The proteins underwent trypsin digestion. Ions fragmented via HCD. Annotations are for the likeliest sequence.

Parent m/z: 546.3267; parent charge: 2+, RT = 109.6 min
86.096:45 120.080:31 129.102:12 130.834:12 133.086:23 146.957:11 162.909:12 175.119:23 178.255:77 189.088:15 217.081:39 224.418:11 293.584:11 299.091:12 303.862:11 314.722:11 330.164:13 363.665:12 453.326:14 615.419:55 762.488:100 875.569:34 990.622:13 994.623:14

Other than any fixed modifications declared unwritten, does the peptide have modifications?
No.

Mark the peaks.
{"y1": 175.119, "y5": 615.419, "y6": 762.488, "y7": 875.569, "b2": 217.081, "b3": 330.164, "a2": 189.088, "imm. L/I": 86.096, "imm. F": 120.080}

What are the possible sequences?
- TDIFTLLLR - 99%

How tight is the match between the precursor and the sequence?
Using the theoretical m/z of 546.3266, one obtains an error of +0.2 ppm.

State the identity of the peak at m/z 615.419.
Assignment for m/z 615.419: y5, i.e. the last 5 residues (TLLLR), charge 1+.